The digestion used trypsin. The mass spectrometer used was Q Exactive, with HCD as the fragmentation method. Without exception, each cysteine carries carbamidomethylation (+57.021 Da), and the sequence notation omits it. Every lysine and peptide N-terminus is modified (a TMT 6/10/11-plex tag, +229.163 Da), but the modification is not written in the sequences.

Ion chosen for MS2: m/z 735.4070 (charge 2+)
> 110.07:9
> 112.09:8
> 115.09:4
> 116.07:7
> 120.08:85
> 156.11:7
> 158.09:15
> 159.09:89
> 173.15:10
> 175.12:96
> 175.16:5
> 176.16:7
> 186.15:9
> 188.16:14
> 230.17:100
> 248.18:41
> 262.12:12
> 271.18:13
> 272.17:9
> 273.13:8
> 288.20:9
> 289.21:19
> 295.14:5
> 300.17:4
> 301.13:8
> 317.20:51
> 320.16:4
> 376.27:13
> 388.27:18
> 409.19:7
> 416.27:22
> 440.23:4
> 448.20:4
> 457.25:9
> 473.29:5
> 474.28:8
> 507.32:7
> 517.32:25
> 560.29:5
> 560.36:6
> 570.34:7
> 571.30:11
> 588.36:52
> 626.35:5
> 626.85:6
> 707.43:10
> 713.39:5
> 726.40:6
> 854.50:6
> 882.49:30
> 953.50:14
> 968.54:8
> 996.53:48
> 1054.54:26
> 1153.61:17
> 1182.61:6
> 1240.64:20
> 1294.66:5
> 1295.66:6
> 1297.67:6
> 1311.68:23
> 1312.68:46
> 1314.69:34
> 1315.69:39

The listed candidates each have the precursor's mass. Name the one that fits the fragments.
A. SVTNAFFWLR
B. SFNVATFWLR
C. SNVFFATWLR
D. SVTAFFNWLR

Candidate D: SVTAFFNWLR.

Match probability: 0.99
Ions assigned:
m/z 112.09: immonium R-NH3
m/z 120.08: immonium F
m/z 158.09: y1-NH3
m/z 159.09: immonium W
m/z 175.12: y1
m/z 230.17: intact tag
m/z 262.12: FN internal
m/z 271.18: y2-NH3
m/z 272.17: WL-CO internal
m/z 273.13: NW-CO internal
m/z 288.20: y2
m/z 289.21: a1
m/z 295.14: FF internal
m/z 300.17: WL internal
m/z 301.13: NW internal
m/z 317.20: b1
m/z 320.16: TAF internal
m/z 388.27: a2
m/z 409.19: FFN internal
m/z 416.27: b2
m/z 448.20: FNW internal
m/z 457.25: y3-NH3
m/z 474.28: y3
m/z 517.32: b3
m/z 560.36: a4
m/z 570.34: b4-H2O
m/z 571.30: y4-NH3
m/z 588.36: b4
m/z 726.40: parent-H2O^2
m/z 854.50: a6
m/z 882.49: b6
m/z 953.50: y7
m/z 968.54: a7
m/z 996.53: b7
m/z 1054.54: y8
m/z 1153.61: y9
m/z 1182.61: b8